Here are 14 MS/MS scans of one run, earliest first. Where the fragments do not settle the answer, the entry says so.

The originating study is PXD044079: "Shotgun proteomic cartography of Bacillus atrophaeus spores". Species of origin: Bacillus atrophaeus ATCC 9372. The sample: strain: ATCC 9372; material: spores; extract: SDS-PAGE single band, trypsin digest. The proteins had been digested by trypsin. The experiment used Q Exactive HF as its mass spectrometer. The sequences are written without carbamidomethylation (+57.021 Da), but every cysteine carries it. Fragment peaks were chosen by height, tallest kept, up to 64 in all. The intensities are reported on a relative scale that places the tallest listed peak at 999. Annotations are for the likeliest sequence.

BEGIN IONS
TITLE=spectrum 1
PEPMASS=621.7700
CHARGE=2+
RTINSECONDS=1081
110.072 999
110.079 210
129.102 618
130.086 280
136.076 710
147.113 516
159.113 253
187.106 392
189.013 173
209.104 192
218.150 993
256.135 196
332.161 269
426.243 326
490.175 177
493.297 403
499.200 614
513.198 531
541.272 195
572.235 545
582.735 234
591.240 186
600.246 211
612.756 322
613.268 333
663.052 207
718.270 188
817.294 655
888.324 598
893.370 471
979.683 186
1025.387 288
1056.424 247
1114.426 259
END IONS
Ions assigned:
147.113 y1
218.150 y2
426.243 y4
541.272 y5
893.370 y8
1056.424 y9
572.235 y10++
187.106 b2
817.294 b7
888.324 b8
1025.387 b9
513.198 b9++
129.102 y1-H2O
130.086 y1-NH3
332.161 b3-H2O
159.113 a2
612.756 parent-H2O++
209.104 int. AH
110.072 immonium H
136.076 immonium Y
Candidate: VSYNTDDAHAK + a sodium ion in place of a proton (+21.982 Da) (site open), 90%
Protein: Oligopeptide ABC transporter (Binding lipoprotein) (BATR1942_03350, A0ABM5LUU7)
Position in protein: 393-403
Precursor neutral mass: 1241.525 Da

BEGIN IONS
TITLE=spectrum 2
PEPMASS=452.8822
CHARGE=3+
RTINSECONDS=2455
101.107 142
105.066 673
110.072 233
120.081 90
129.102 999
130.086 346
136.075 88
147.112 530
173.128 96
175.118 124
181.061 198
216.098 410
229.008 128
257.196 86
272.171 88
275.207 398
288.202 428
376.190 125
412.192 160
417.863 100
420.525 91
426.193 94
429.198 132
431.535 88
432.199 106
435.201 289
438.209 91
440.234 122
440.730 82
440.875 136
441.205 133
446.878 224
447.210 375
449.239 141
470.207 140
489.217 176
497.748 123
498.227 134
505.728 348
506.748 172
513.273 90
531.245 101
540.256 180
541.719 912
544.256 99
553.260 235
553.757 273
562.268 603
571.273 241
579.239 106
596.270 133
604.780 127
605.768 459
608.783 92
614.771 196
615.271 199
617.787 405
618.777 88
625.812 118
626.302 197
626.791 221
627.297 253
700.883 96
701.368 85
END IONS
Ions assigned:
147.112 y1
275.207 y2
506.748 y9++
571.273 y10++
216.098 b2
605.768 b11++
129.102 y1-H2O
130.086 y1-NH3
257.196 y2-H2O
497.748 y9-H2O++
562.268 y10-H2O++
626.302 y11-H2O++
626.791 y11-NH3++
446.878 parent-H2O+++
447.210 parent-NH3+++
101.107 immonium K
627.297 y11-NH3++ M+1
Candidate: SQEDVVTGLDKK, carrying a calcium ion in place of two protons (+37.947 Da) at an undetermined site, 35%
Precursor neutral mass: 1355.625 Da

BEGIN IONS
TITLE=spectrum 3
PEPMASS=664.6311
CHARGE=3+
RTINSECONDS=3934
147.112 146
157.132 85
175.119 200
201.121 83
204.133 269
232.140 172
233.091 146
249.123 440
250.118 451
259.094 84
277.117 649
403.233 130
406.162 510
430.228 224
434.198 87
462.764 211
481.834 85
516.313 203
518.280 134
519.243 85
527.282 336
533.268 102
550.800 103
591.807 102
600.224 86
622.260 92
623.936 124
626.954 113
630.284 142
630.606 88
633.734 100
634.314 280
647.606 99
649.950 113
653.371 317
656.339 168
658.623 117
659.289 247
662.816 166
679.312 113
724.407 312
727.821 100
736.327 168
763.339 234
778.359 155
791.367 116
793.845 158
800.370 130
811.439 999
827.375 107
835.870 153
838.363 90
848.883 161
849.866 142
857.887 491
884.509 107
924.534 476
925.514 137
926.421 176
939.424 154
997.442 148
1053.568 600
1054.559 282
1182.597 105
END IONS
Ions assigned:
147.112 y1
204.133 y2
430.228 y4
736.327 y12++
800.370 y13++
857.887 y14++
939.424 y15++
791.367 y13-H2O++
848.883 y14-H2O++
250.118 a2
658.623 parent-H2O+++
Candidate: NYDKDQYFLTHVPEGK, carrying a calcium ion in place of two protons (+37.947 Da) at an undetermined site, 40%
Precursor neutral mass: 1990.871 Da

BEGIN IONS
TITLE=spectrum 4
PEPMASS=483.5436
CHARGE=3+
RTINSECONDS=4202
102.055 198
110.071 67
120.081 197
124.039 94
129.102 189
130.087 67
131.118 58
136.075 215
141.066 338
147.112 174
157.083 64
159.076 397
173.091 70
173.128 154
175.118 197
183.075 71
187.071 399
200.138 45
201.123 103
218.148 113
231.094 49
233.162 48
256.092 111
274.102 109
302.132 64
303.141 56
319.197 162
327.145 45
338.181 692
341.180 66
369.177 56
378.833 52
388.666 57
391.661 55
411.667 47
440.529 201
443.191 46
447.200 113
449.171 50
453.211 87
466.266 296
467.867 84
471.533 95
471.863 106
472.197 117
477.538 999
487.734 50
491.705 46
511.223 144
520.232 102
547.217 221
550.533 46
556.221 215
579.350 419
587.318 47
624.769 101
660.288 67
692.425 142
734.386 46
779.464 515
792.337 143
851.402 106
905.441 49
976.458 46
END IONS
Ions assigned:
175.118 y1
338.181 y2
388.666 y6++
487.734 y8++
378.833 y9+++
624.769 y10++
660.288 y11++
440.529 y11+++
183.075 b2-H2O
556.221 b5-H2O
102.055 a1
173.091 a2
477.538 parent-H2O+++
136.075 immonium Y
Candidate: EANCVVVSVDYR with a calcium ion in place of two protons (+37.947 Da); the site is not settled, 90%
Protein: Carboxylesterase (BATR1942_06670, A0ABN3ZDQ0)
Position in protein: 104-115
Precursor neutral mass: 1447.609 Da

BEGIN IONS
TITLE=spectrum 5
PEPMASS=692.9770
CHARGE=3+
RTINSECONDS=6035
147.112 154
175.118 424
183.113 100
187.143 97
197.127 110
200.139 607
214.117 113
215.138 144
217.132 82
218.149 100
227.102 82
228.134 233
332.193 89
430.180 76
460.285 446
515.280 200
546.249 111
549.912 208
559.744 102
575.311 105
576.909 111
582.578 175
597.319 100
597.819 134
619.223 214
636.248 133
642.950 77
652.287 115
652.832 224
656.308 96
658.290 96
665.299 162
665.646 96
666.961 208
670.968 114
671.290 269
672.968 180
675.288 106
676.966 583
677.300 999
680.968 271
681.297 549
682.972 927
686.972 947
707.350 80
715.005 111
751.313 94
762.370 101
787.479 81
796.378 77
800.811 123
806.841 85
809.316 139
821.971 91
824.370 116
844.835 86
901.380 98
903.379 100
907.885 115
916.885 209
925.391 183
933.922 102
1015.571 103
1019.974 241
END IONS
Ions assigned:
175.118 y1
460.285 y4
575.311 y5
597.319 y10++
824.370 y14++
925.391 y16++
228.134 b2
809.316 b14++
844.835 b15++
901.380 b16++
652.832 y11-H2O++
916.885 y16-NH3++
800.811 b14-NH3++
200.139 a2
686.972 parent-H2O+++
597.819 y10++ M+1
Candidate: NISDSEAEVSRFEDAITR plus a calcium ion in place of two protons (+37.947 Da), site not determined, 40%
Precursor neutral mass: 2075.909 Da

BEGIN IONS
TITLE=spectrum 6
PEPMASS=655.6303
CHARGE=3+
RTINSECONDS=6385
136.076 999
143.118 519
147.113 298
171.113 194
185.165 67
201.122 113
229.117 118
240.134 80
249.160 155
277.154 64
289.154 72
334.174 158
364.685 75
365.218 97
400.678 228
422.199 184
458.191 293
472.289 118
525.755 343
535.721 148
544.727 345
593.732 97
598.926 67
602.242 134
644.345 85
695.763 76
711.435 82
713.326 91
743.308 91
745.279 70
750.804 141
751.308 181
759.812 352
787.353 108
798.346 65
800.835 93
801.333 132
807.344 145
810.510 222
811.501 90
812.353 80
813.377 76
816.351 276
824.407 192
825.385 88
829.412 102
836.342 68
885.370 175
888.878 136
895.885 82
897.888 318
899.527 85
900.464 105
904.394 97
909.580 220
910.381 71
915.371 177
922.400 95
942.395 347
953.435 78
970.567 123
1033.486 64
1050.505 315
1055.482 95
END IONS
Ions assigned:
147.113 y1
365.218 y3
824.407 y7
953.435 y8
1050.505 y9
525.755 y9++
759.812 y13++
816.351 y14++
897.888 y15++
598.926 y15+++
171.113 b2
334.174 b3
915.371 b8
743.308 b13++
800.835 b14++
836.342 b15++
277.154 y2-NH3
1033.486 y9-NH3
750.804 y13-H2O++
751.308 y13-NH3++
807.344 y14-H2O++
888.878 y15-H2O++
143.118 a2
201.122 int. LS
136.076 immonium Y
801.333 b14++ M+1
Candidate: GLYLSIDDPEGMRDAFK with a calcium ion in place of two protons (+37.947 Da) (unlocalised), 90%
Protein: Malate dehydrogenase (BATR1942_12745, A0ABM5M063)
Position in protein: 125-141
Precursor neutral mass: 1963.869 Da

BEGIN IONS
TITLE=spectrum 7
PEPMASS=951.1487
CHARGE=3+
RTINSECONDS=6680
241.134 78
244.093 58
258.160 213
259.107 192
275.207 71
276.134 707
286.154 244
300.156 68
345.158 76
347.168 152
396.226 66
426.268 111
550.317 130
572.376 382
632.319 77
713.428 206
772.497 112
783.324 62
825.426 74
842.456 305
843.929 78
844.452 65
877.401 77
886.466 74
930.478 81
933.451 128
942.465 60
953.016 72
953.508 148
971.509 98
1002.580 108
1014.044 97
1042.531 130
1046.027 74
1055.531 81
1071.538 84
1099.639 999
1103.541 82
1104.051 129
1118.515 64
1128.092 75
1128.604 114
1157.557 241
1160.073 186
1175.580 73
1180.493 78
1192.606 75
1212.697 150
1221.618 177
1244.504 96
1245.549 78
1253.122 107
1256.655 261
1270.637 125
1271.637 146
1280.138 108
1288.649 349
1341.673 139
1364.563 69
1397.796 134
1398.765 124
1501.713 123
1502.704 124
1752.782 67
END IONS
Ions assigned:
275.207 y2
572.376 y5
772.497 y7
1002.580 y9
1099.639 y10
550.317 y10++
1212.697 y11
1397.796 y13
1103.541 y20++
1253.122 y23++
1288.649 y24++
276.134 b2
347.168 b3
783.324 b7
1244.504 b11
1752.782 b16
1256.655 y24-CH4SO++
1280.138 y24-NH3++
259.107 b2-NH3
1180.493 b11-CH4SO
300.156 int. GEL
426.268 int. PSLK
1104.051 y20++ M+1
Candidate: FQAGELDWAGM(ox)PLGQLPTESLPSLKK with a sodium ion in place of a proton (+21.982 Da) (unlocalised), 35%
Precursor neutral mass: 2850.424 Da

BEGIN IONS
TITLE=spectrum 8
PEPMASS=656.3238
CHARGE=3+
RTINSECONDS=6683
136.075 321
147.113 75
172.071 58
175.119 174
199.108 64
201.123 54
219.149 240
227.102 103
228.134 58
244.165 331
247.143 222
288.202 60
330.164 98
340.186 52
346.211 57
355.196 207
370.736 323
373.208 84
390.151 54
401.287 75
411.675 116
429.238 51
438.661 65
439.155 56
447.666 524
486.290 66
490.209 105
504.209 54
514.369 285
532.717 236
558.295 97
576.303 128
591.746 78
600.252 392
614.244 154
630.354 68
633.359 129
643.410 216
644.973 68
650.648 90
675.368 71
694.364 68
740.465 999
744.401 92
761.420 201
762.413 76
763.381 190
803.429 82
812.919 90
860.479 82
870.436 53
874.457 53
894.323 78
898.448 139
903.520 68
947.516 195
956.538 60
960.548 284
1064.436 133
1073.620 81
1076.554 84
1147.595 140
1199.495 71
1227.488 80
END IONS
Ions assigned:
175.119 y1
288.202 y2
401.287 y3
514.369 y4
643.410 y5
740.465 y6
370.736 y6++
903.520 y7
960.548 y8
1073.620 y9
763.381 y13++
812.919 y14++
898.448 y16++
172.071 b2
894.323 b9
1064.436 b11
1227.488 b12
1199.495 a12
650.648 parent-NH3+++
199.108 int. PE-CO
227.102 int. PE
340.186 int. PEL
136.075 immonium Y
Candidate: GNGNVAVEDIGYPELILR, carrying a calcium ion in place of two protons (+37.947 Da) at an undetermined site, 90%
Protein: Dehydrogenase (BATR1942_18190, A0ABM5M369)
Position in protein: 11-28
Precursor neutral mass: 1965.950 Da

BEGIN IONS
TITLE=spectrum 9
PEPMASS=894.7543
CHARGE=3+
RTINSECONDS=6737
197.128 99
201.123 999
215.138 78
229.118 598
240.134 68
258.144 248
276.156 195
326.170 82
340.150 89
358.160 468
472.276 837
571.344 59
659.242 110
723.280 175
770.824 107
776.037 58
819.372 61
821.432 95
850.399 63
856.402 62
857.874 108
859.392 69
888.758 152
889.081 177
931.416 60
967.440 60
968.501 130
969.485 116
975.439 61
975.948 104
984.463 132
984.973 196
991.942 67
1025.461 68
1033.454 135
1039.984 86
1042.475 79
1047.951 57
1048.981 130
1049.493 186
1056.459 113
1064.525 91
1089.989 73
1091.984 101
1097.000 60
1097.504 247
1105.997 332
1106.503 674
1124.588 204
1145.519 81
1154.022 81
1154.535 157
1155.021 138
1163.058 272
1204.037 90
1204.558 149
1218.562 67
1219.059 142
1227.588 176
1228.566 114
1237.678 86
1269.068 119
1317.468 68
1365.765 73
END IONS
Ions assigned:
276.156 y2
472.276 y4
571.344 y5
821.432 y7
968.501 y8
1124.588 y10
1237.678 y11
1365.765 y12
984.463 y17++
1048.981 y18++
1106.503 y19++
1163.058 y20++
1227.588 y21++
229.118 b2
358.160 b3
1317.468 b11
723.280 b12++
857.874 b15++
931.416 b16++
1056.459 b18++
1105.997 b19++
1154.535 b20++
1204.037 b21++
258.144 y2-H2O
975.948 y17-NH3++
1039.984 y18-H2O++
1097.504 y19-H2O++
1218.562 y21-H2O++
1219.059 y21-NH3++
340.150 b3-H2O
770.824 b13-H2O++
1047.951 b18-NH3++
1097.000 b19-H2O++
1145.519 b20-H2O++
201.123 a2
888.758 parent-H2O+++
889.081 parent-NH3+++
197.128 int. VP
326.170 int. PVE
984.973 y17++ M+1
Candidate: DLEIDESAQYDKIGVFSYVPVEK with a calcium ion in place of two protons (+37.947 Da) (unlocalised), 90%
Protein: Spore membrane component (BATR1942_09340, A0ABM5LYI6)
Position in protein: 313-335
Precursor neutral mass: 2681.241 Da

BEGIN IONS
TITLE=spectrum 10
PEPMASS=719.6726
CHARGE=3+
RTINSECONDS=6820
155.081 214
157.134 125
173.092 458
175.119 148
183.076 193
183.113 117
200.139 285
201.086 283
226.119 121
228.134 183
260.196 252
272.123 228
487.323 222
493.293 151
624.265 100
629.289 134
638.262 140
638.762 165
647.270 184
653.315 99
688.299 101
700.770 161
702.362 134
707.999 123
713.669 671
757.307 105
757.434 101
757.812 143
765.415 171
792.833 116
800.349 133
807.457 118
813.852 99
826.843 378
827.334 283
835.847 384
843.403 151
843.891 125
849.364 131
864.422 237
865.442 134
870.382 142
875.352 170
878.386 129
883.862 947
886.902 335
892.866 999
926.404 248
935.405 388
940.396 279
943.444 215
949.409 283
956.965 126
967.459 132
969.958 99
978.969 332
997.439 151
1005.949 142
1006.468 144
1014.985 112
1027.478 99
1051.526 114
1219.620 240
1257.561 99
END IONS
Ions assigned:
260.196 y2
487.323 y4
765.415 y6
1257.561 y10
629.289 y10++
886.902 y15++
943.444 y16++
978.969 y17++
201.086 b2
272.123 b3
878.386 y15-NH3++
969.958 y17-H2O++
183.076 b2-H2O
173.092 a2
713.669 parent-H2O+++
Candidate: EAALSNNSIPEEVYDNLIK with a calcium ion in place of two protons (+37.947 Da); the site is not settled, 40%
Precursor neutral mass: 2155.996 Da

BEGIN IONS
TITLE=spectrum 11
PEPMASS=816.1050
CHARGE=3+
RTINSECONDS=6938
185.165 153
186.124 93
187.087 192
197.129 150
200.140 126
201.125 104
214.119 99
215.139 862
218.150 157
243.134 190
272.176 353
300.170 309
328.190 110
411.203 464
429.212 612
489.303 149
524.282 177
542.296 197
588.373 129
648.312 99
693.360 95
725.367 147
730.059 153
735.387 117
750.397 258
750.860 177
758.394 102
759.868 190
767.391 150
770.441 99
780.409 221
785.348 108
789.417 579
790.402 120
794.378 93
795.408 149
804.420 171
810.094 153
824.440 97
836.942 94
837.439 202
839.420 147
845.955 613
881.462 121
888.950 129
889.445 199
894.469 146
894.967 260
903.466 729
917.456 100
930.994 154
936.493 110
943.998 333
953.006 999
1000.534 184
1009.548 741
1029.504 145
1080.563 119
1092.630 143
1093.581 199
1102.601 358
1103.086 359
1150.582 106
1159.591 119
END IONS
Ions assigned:
218.150 y2
489.303 y5
588.373 y6
789.417 y15++
845.955 y16++
903.466 y17++
953.006 y18++
1009.548 y19++
1102.601 y20++
243.134 b2
429.212 b3
542.296 b4
759.868 b13++
1150.582 b21++
200.140 y2-H2O
201.125 y2-NH3
780.409 y15-H2O++
836.942 y16-H2O++
837.439 y16-NH3++
894.469 y17-H2O++
894.967 y17-NH3++
943.998 y18-H2O++
1000.534 y19-H2O++
1093.581 y20-H2O++
411.203 b3-H2O
524.282 b4-H2O
750.860 b13-H2O++
215.139 a2
810.094 parent-H2O+++
272.176 int. LW-CO
300.170 int. LW
Candidate: ELWLVDIPAGEEKLNIVGTLAK with a potassium ion in place of a proton (+37.956 Da) (unlocalised), 90%
Protein: 6-phospho-beta-glucosidase (BATR1942_17235, A0ABM5M2X5)
Position in protein: 35-56
Precursor neutral mass: 2445.293 Da

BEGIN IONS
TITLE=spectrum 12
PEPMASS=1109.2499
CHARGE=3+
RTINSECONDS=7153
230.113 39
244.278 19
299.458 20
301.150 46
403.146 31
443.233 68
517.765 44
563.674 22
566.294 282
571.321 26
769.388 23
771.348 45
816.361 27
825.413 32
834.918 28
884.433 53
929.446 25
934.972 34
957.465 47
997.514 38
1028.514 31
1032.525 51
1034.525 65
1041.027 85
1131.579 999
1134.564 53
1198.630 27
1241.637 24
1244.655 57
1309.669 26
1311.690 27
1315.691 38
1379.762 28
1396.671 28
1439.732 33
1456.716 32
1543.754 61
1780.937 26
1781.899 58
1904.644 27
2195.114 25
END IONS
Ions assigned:
1034.525 y9
517.765 y9++
1131.579 y10
566.294 y10++
1244.655 y11
1315.691 y12
403.146 b4
771.348 b8
884.433 b9
997.514 b10
1311.690 b13
1439.732 b14
1780.937 b17
1041.027 b20++
825.413 b16-H2O++
1032.525 b20-NH3++
230.113 int. TQ
301.150 int. TQA
Candidate: TDGEPTGLLLDKAQDLITQAIPPVSQAYVDR isolated at M+1, 90%
Mods: none
Protein: Metal-dependent hydrolase (BATR1942_12510, A0ABN3ZBS9)
Position in protein: 174-204
Precursor neutral mass: 3324.728 Da (M+1 peak)

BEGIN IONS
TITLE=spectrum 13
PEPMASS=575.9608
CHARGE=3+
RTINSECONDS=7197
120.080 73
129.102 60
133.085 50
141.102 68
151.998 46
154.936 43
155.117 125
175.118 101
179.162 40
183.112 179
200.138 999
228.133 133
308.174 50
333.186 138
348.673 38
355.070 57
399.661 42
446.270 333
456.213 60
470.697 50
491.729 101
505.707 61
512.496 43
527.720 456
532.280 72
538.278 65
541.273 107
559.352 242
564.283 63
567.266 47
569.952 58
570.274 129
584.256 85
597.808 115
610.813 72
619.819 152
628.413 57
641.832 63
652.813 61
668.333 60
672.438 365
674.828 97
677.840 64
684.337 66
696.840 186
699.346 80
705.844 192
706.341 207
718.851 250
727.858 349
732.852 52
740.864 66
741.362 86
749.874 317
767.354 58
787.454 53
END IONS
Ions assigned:
175.118 y1
333.186 y3
446.270 y4
559.352 y5
672.438 y6
641.832 y12++
699.346 y13++
749.874 y14++
228.133 b2
740.864 y14-H2O++
741.362 y14-NH3++
200.138 a2
569.952 parent-H2O+++
Candidate: NITDTATALDLILTGR + a calcium ion in place of two protons (+37.947 Da) (site open), 90%
Protein: Enoyl-CoA hydratase (BATR1942_02825, A0ABN3ZBH4)
Position in protein: 151-166
Precursor neutral mass: 1724.861 Da

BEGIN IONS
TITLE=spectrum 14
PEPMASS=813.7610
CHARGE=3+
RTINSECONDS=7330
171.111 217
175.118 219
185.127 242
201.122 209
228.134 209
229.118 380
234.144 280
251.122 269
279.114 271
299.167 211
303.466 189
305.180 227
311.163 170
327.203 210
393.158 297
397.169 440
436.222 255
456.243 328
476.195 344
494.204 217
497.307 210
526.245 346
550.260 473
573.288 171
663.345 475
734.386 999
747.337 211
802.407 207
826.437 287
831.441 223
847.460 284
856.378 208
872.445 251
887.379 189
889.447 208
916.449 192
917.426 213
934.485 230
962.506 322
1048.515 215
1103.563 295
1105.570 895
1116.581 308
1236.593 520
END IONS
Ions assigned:
234.144 y2
305.180 y3
436.222 y4
550.260 y5
663.345 y6
734.386 y7
847.460 y8
1105.570 y11
1236.593 y12
279.114 b2
393.158 b3
494.204 b4
476.195 b4-H2O
916.449 b9-NH3
251.122 a2
171.111 int. IG
185.127 int. IA
228.134 int. NI
299.167 int. NIA
327.203 int. GVIG
Candidate: MFNTIGVIGLGVMGSNIALNMASK isolated at M+1, 99%
Mods: none
Protein: 6-phosphogluconate dehydrogenase, decarboxylating (BATR1942_18025, A0ABN3ZG45)
Position in protein: 1-24
Precursor neutral mass: 2438.261 Da (M+1 peak)